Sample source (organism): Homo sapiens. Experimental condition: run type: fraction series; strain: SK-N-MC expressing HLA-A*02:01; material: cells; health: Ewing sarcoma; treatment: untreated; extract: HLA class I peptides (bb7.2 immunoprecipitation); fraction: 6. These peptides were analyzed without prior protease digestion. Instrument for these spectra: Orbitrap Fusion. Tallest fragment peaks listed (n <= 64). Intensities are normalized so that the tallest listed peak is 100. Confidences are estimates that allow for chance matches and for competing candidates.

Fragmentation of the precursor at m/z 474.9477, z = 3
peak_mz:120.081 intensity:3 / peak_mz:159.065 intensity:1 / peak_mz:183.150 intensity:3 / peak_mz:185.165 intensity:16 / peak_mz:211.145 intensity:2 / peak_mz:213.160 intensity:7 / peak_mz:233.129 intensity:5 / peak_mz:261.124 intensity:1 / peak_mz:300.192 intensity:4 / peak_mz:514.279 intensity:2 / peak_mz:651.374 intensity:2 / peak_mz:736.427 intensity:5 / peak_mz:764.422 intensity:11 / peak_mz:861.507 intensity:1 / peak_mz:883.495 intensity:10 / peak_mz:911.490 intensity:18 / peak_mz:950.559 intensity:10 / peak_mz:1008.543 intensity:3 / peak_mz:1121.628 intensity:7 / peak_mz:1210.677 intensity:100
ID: LVPYPRIHFPLA
ID confidence: 90%
Calculated mass: 1421.8183 Da | Matched intensity: 79% | Backbone bonds with an ion: 3 of 11 | Neutral mass: 1421.821 Da
Fragment ions:
peak_mz:120.081 intensity:3 ion:immonium F / peak_mz:159.065 intensity:1 ion:? / peak_mz:183.150 intensity:3 ion:internal PL-CO / peak_mz:185.165 intensity:16 ion:a2 / peak_mz:211.145 intensity:2 ion:internal PL / peak_mz:213.160 intensity:7 ion:b2 / peak_mz:233.129 intensity:5 ion:internal PY-CO / peak_mz:261.124 intensity:1 ion:internal PY / peak_mz:300.192 intensity:4 ion:y3 / peak_mz:514.279 intensity:2 ion:internal PYPR / peak_mz:651.374 intensity:2 ion:internal PRIHF / peak_mz:736.427 intensity:5 ion:? / peak_mz:764.422 intensity:11 ion:internal PYPRIH / peak_mz:861.507 intensity:1 ion:? / peak_mz:883.495 intensity:10 ion:? / peak_mz:911.490 intensity:18 ion:? / peak_mz:950.559 intensity:10 ion:y8 / peak_mz:1008.543 intensity:3 ion:? / peak_mz:1121.628 intensity:7 ion:? / peak_mz:1210.677 intensity:100 ion:y10